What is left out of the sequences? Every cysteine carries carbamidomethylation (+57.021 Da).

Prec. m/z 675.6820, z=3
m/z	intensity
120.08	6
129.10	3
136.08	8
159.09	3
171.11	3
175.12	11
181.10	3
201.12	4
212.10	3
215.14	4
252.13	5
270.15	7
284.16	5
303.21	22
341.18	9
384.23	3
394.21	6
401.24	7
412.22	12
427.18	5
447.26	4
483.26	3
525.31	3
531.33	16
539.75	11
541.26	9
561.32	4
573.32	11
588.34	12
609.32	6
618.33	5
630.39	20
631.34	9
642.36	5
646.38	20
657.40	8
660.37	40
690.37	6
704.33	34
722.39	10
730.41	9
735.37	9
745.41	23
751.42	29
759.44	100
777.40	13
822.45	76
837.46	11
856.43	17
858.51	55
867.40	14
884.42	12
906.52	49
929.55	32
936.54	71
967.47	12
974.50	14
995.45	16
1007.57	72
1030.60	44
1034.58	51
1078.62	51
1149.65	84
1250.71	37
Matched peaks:
* 303.21 = y2 +RK
* 531.33 = y4 +LD
* 660.37 = y5 +E
* 759.44 = y6 +V
* 858.51 = y7 +V
* 929.55 = y8 +A
* 1030.60 = y9 +T
* 704.33 = b6
* 867.40 = b7 +Y
* 995.45 = b8 +Q
* 129.10 = y1-H2O
* 642.36 = y5-H2O
* 136.08 = imm(Y)
First choice: YPNTLDYQTAVVELDRK
Conf.: 99%
Next best: -
PTMs: none
Formula: C90H141N23O30
Mass error: +1.3 ppm
From protein: Proteasome activator pa28 beta subunit protein (BN1205_065100, B9Q7I1)
Position in protein: 381-397
Species: Toxoplasma gondii
Residues whose order the peaks leave open: Y1-D6, L14-D15, R16-K17

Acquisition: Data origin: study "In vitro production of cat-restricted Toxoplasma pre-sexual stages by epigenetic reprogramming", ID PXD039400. Organisms in this study: Homo sapiens and Toxoplasma gondii RH. Sample details: strain: RH AP2XII-1 mAID / AP2XI-2 mAID; material: infected human foreskin fibroblast cells; genotype: AP2XII-1 and AP2XI-2 conditional double knockdown (auxin-inducible degron); treatment: indole-3-acetic acid (AP2 depletion); time: 48 h; medium: DMEM with 10% fetal bovine serum. The proteins had been digested by trypsin. MS/MS acquired on Q Exactive HF.